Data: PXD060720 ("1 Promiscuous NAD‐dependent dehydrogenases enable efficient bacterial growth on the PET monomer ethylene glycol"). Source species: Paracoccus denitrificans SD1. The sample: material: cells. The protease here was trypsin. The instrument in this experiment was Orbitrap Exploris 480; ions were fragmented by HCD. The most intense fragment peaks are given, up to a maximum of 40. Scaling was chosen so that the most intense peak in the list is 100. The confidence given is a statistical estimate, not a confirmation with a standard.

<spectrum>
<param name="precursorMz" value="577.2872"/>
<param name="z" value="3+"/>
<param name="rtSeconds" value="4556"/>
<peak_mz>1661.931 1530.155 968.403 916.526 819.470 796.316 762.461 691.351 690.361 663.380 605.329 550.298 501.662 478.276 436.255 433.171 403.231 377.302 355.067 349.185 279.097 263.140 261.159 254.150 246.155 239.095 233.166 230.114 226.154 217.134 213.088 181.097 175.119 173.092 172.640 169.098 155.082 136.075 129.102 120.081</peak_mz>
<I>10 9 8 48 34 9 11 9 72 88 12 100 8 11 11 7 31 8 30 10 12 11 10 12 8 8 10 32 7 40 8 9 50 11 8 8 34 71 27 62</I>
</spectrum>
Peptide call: ATYDYAEPGVIFIDR (99%)
Modifications: none | Molecular formula: C80H116N18O25 | Precursor error: +2.2 ppm | Explained intensity: 63% | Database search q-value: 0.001 | Protein: Vitamin B12-dependent ribonucleotide reductase (Pden_0951, A1B0L8) | Protein positions: 235-249 | Observed mass: 1728.840 Da | Order taken from the database: A1-T2, Y3-E7, I13-D14
Ions assigned:
120.081,imm. F
136.075,imm. Y
155.082,b_2-H2O
173.092,b_2
175.119,y_1
233.166,internal IF-CO
254.150,internal PGV
261.159,internal IF
279.097,internal YD
403.231,y_3
433.171,b_4-H2O
550.298,y_4
663.380,y_5
762.461,y_6
796.316,b_7-H2O
819.470,y_7
916.526,y_8
968.403,b_9